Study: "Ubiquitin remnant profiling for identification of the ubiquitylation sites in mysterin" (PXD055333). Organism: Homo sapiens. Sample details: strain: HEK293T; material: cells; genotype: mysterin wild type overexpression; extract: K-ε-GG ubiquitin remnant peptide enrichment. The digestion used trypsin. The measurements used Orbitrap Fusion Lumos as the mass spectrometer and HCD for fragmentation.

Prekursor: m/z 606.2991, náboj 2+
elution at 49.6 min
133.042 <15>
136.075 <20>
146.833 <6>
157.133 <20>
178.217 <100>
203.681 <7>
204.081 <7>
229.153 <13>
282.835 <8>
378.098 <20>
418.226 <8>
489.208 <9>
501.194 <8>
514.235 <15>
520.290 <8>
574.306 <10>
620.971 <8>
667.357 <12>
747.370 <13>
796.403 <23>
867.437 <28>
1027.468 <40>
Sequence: ALC(cam)AEFK(gg)MK 0.70 / ALC(cam)AEFKMK(gg) 0.25
Positional isomers that this scan does not fully resolve.
Protein: Translation initiation factor eIF2B subunit gamma (EIF2B3, Q9NR50); Location: 62-70; Measured neutral mass: 1210.584 Da
Assignments (first sequence):
133.042 <15> C(cam) immonium
136.075 <20> ?
146.833 <6> ?
157.133 <20> a(2)
178.217 <100> ?
203.681 <7> ?
204.081 <7> ?
229.153 <13> ?
282.835 <8> ?
378.098 <20> ?
418.226 <8> ?
489.208 <9> ?
501.194 <8> ?
514.235 <15> y(7)^2
520.290 <8> y(3)
574.306 <10> ?
620.971 <8> ?
667.357 <12> y(4)
747.370 <13> ?
796.403 <23> y(5)
867.437 <28> y(6)
1027.468 <40> y(7)